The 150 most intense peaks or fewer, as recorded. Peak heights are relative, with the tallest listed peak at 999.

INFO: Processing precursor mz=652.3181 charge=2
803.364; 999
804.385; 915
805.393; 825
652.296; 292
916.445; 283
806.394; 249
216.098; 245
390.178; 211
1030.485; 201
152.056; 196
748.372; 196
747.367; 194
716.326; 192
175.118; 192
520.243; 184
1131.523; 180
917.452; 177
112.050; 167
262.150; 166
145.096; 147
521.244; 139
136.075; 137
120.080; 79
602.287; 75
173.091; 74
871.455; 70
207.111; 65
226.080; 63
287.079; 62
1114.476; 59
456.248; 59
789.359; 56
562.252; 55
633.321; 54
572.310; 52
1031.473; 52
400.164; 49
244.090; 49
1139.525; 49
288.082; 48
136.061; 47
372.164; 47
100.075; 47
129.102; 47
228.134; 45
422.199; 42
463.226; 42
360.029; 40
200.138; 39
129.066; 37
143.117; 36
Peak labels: y(1) +R 175.118; y(4) +YTY 602.287; y(5) +N 716.326; y(6) +S 803.364; y(7) +I 916.445; y(8) +N 1030.485; y(9) +T 1131.523; b(2) +AT 173.091; y(3)-NH3 422.199; a(2) 145.096; int(NI-CO) 200.138; int(TN) 216.098; int(NI) 228.134; imm(Y) 136.075; y(7) M+1 917.452
Top hit: ATTNISNYTYR (confident, 99%)
Mods: none
Molecular formula: C56H86N16O20
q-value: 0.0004
From protein: Ribosomal protein S6 modification protein-related protein (VC_2333, Q9KPN3)
Precursor neutral mass: 1302.622 Da

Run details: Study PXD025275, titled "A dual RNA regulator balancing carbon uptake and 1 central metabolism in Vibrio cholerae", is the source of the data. Sample organism: Vibrio cholerae O1 biovar El Tor str. N16961. Co-immunoprecipitation proteomics to identify proteins binding the small protein VcdP in Vibrio cholerae. Wild-type cells carrying an empty vector control or a SPA-tagged VcdP over-expression plasmid were pulled down with anti-FLAG antibody, in three replicates each. Experimental condition: material: cell lysate immunoprecipitate; genotype: wild type with SPA-tagged vcdP over-expression plasmid; treatment: anti-FLAG pull-down; medium: LB; time: mid-log phase. The peptides come from proteins digested with trypsin. Mass spectrometer Q Exactive Plus, fragmentation HCD.